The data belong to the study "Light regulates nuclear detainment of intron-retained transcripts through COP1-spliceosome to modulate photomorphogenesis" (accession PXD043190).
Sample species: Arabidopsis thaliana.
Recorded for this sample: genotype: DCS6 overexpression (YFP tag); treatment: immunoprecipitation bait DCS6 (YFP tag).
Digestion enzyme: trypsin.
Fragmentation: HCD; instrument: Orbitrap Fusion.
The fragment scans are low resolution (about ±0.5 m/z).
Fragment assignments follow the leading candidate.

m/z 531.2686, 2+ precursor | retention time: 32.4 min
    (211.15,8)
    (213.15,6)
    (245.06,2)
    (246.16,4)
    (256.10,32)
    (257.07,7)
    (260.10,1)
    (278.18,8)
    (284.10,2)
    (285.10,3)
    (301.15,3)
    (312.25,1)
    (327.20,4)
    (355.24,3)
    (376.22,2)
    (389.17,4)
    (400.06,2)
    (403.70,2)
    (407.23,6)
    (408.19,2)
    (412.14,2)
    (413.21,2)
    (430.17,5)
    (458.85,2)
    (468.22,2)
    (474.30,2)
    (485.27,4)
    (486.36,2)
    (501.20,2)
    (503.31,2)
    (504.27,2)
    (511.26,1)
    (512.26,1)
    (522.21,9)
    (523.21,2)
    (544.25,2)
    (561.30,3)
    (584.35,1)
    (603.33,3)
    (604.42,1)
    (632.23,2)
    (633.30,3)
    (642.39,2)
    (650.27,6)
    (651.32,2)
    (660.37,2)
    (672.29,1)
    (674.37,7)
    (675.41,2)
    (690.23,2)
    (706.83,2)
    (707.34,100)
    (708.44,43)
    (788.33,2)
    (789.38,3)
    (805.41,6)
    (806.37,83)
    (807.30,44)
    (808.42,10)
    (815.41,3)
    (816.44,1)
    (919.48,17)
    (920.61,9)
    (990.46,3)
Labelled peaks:
256.10 → b(3)
278.18 → y(2)
327.20 → a(4)
355.24 → b(4)
389.17 → y(3)-H2O
403.70 → y(7)++
407.23 → y(3)
408.19 → y(3) M+1
504.27 → y(4)-H2O
522.21 → y(4)
632.23 → y(5)-H2O
633.30 → y(5)-NH3
650.27 → y(5)
651.32 → y(5) M+1
690.23 → y(6)-NH3
707.34 → y(6)
708.44 → y(6) M+1
789.38 → y(7)-NH3
806.37 → y(7)
807.30 → y(7) M+1
919.48 → y(8)
920.61 → y(8) M+1
990.46 → y(9)
Possible identities:
- AAIVGQDEMK (confidence 0.99)
Mods: none; Chemical formula: C44H76N12O16S; Calculated monoisotopic mass: 1060.5223 Da; Error: +0.3 ppm; Intensity explained: 76%; Cleavages seen: 8 of 9; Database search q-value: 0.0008; Neutral mass: 1060.523 Da; Cleavage: one end was not made by the enzyme; Order not fixed by the main ion series: M9-K10